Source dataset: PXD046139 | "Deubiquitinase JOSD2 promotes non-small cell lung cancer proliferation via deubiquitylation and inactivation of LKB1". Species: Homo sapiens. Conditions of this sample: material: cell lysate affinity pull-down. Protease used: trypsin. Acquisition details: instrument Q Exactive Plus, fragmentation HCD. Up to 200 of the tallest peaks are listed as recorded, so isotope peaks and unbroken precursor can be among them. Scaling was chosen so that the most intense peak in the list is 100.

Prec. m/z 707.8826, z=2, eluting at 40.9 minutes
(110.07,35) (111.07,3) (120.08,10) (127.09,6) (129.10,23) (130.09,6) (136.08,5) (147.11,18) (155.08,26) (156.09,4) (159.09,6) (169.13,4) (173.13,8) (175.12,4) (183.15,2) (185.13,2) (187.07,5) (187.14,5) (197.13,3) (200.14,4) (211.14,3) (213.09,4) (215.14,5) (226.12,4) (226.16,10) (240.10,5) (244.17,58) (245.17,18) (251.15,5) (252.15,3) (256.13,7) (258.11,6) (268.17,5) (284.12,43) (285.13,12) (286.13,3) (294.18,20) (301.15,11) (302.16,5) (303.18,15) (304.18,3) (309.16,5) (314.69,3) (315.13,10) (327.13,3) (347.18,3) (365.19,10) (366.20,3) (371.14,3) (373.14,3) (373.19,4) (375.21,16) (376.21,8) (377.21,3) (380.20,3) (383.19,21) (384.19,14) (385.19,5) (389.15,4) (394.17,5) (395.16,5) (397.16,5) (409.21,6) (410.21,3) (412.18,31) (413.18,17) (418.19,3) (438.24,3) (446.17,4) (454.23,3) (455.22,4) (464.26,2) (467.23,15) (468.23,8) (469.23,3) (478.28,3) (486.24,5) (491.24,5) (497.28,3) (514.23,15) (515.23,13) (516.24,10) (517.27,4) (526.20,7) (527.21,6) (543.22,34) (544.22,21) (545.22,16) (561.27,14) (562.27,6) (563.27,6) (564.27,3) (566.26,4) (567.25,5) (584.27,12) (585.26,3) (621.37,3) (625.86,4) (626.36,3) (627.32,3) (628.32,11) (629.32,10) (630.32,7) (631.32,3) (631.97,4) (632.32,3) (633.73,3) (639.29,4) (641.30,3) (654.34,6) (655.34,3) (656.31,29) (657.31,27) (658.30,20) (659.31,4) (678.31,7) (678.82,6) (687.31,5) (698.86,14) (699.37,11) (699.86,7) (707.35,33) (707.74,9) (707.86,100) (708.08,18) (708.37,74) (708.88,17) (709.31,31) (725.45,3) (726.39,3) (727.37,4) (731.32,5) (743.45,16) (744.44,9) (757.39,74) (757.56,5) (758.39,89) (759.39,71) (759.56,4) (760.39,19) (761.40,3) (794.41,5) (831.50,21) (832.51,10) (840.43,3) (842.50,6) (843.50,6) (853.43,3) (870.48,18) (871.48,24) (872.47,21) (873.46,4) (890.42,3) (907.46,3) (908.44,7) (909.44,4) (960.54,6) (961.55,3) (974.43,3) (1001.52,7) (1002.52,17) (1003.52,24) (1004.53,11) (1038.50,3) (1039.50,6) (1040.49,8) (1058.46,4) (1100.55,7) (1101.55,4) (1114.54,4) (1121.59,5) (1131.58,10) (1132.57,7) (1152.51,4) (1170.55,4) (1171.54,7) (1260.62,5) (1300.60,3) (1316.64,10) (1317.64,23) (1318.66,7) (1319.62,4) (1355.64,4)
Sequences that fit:
#1 (+26.02)-EGNKEPILVDFK 35%
Interpreted peaks: 147.11 y1+, 294.18 y2+, 409.21 y3+, 831.50 y7+, 960.54 y8+, 213.09 b2+, 327.13 b3+, 455.22 b4+, 584.27 b5+, 794.41 b7+, 1121.59 b10+, 129.10 y1-H2O+, 130.09 y1-NH3+, 566.26 b5-H2O+, 120.08 imm(F), 410.21 y3+ iso1, 832.51 y7+ iso1, 961.55 y8+ iso1